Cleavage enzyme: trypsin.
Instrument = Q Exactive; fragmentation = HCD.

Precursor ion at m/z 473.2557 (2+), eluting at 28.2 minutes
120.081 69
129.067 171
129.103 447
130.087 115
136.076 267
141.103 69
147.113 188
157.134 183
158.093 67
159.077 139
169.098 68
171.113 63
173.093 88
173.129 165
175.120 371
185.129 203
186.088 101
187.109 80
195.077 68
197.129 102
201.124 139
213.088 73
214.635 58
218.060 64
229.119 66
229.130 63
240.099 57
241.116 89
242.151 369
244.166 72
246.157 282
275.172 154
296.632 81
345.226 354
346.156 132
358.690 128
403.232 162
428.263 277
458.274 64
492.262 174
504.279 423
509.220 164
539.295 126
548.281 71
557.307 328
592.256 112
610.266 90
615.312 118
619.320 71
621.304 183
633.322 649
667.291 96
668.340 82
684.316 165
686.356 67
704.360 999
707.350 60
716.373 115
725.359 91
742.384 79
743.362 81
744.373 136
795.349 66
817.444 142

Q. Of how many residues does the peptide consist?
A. Length: 11 residues.

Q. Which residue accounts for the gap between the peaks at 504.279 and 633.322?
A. The difference is 129.043, which corresponds to glutamate (E), residue mass 129.043.

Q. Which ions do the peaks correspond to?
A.
y1 +K: 147.113
y3 +GA: 275.172
y5 +GA: 403.232
y6 +T: 504.279
y7 +E: 633.322
y8 +A: 704.360
y9 +L: 817.444
b2 +GA: 129.067
b3 +L: 242.151
y1-H2O: 129.103
y1-NH3: 130.087
y2-NH3: 201.124
y7-H2O: 615.312
y8-H2O: 686.356
internal GAG: 186.088

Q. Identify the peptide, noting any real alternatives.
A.
1. GALAETGAGAK: 99%

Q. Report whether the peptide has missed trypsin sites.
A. No.

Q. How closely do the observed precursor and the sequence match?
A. Calculation gives m/z 473.2536, hence an error of +4.4 ppm.

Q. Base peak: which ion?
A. At m/z 704.360: y8, corresponding to the last 8 residues (AETGAGAK), charge 1+.

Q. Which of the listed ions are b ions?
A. b2 and b3.